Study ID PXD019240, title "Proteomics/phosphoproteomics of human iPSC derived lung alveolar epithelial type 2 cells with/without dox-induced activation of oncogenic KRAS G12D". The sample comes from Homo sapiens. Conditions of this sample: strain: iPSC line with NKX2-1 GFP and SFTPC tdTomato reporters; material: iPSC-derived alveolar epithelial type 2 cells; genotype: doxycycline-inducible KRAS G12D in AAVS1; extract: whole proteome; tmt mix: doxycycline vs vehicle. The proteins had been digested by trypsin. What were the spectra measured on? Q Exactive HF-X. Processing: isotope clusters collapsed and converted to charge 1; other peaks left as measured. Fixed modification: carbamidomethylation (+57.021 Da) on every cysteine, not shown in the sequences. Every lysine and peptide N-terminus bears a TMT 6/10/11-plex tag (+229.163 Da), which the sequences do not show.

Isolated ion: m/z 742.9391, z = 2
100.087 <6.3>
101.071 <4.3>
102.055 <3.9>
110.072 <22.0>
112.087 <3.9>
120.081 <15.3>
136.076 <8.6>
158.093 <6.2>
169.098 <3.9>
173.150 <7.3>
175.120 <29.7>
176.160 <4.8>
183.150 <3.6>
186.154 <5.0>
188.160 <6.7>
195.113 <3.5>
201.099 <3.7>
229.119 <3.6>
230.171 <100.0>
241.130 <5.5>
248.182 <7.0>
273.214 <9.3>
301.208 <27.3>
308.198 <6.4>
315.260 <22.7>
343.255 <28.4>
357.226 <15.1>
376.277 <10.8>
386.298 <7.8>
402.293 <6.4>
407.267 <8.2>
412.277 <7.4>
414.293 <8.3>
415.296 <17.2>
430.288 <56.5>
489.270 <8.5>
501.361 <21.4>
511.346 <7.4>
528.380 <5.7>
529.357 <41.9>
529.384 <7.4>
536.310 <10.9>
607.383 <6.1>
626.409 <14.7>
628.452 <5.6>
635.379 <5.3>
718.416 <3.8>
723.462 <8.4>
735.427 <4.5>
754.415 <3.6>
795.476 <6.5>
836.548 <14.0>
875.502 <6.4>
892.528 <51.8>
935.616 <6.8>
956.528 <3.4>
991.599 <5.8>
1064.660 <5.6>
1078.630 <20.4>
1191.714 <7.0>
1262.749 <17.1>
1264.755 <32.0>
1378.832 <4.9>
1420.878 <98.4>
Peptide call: LSVPPLVEVM(+15.99)R [99%]
Modified residues: oxidation on M10 | Chemical formula: C64[13C]4H118N15[15N]O18S | Monoisotopic mass: 1483.8635 Da | Share of listed intensity explained: 56% | Bond coverage: 9 of 10 | Observed mass: 1483.864 Da | Residues whose order the peaks leave open: V9-M10
Marked peaks: {"immonium E": 102.06, "immonium R-NH3": 112.09, "y1-NH3": 158.09, "y1": 175.12, "cleaved tag": 230.17, "internal PPL": 308.20, "a1": 315.26, "b1": 343.26, "y3-CH4SO": 357.23, "a2": 402.29, "internal VPPL": 407.27, "b2-H2O": 412.28, "b2": 430.29, "a3": 501.36, "b3-H2O": 511.35, "b3": 529.36, "internal PPLVE": 536.31, "b4": 626.41, "internal PPLVEV": 635.38, "b5": 723.46, "y7-CH4SO": 795.48, "b6": 836.55, "y8-CH4SO": 892.53, "b7": 935.62, "y8": 956.53, "y9-CH4SO": 991.60, "b8": 1064.66, "y10-CH4SO": 1078.63}